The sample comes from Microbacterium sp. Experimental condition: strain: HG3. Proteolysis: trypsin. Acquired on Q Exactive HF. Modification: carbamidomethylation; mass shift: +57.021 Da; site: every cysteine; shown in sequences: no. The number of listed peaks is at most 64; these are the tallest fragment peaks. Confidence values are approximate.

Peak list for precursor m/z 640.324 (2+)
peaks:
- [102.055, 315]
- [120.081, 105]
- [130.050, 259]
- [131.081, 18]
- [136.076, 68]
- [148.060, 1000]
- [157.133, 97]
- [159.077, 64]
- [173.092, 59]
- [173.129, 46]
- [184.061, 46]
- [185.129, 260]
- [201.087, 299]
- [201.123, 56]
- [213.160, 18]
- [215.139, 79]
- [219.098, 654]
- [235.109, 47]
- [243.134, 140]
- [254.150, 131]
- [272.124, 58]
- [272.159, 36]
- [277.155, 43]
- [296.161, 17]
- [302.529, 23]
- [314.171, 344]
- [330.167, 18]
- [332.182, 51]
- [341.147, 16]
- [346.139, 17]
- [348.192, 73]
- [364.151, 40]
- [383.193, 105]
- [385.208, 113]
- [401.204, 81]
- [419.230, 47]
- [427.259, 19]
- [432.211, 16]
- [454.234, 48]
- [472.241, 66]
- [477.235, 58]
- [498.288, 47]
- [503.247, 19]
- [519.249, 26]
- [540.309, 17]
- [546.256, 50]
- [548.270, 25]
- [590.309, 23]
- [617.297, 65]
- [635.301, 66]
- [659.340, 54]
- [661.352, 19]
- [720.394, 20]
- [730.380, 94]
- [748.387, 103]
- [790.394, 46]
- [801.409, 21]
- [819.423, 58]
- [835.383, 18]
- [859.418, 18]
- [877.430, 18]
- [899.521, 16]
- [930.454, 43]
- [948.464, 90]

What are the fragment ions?
y1 +E (148.06), y2 +A (219.10), y3 +L (332.18), b2 +AS (159.08), b3 +L (272.16), b4 +E (401.20), b5 +A (472.24), b6 +Y (635.30), b7 +L (748.39), b8 +A (819.42), b9 +E (948.46), y1-H2O (130.05), y2-H2O (201.09), y3-H2O (314.17), y7-H2O (790.39), b3-H2O (254.15), b4-H2O (383.19), b5-H2O (454.23), b6-H2O (617.30), b7-H2O (730.38), b8-H2O (801.41), b9-H2O (930.45), a2 (131.08), a7 (720.39), LA-CO internal (157.13), SL-CO internal (173.13), LA internal (185.13), SL internal (201.12), LE-CO internal (215.14), AY internal (235.11), LE internal (243.13), YL internal (277.16), SLE internal (330.17), EAY-H2O internal (346.14), AYL internal (348.19), EAY internal (364.15), AELA internal (385.21), AYLA internal (419.23), LEAY internal (477.24), imm E (102.06), imm Y (136.08)

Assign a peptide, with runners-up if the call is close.
ASLEAYLAELAE, very strong, 99%

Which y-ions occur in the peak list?
y1, y2 and y3.